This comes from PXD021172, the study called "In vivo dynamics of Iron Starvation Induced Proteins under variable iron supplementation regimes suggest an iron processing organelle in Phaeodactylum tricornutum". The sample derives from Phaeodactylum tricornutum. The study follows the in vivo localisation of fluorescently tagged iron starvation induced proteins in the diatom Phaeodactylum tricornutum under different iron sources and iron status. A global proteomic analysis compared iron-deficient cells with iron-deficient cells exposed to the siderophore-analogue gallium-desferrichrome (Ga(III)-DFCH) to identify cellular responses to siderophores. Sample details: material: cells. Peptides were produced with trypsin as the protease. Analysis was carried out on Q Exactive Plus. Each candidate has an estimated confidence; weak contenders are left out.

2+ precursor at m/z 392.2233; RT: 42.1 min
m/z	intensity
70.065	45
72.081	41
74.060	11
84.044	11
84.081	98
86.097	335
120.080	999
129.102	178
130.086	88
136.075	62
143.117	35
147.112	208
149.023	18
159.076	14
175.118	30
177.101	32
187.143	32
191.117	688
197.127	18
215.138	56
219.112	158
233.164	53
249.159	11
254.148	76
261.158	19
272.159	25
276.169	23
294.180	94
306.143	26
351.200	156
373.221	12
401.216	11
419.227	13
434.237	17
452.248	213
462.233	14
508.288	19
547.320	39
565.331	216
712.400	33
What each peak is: 147.112 (y1+ +K), 294.180 (y2+ +F), 351.200 (y3+ +G), 452.248 (y4+ +T), 565.331 (y5+ +L), 712.400 (y6+ +F), 219.112 (b2+ +AF), 129.102 (y1-H2O+), 130.086 (y1-NH3+), 276.169 (y2-H2O+), 434.237 (y4-H2O+), 547.320 (y5-H2O+), 191.117 (a2+), 159.076 (internal TG), 187.143 (internal LT-CO), 197.127 (internal LT-H2O), 215.138 (internal LT), 233.164 (internal FL-CO), 254.148 (internal LTG-H2O), 261.158 (internal FL), 272.159 (internal LTG), 306.143 (internal TGF), 419.227 (internal FLTG), 74.060 (imm(T)), 84.081 (imm(K-NH3)), 86.097 (imm(L/I)), 120.080 (imm(F))
Matches:
- AFLTGFK	99%
PTMs: none; Monoisotopic mass: 782.4327 Da; Error: -0.8 ppm; Share of listed intensity explained: 92%; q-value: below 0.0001; Residues the ladder does not order: none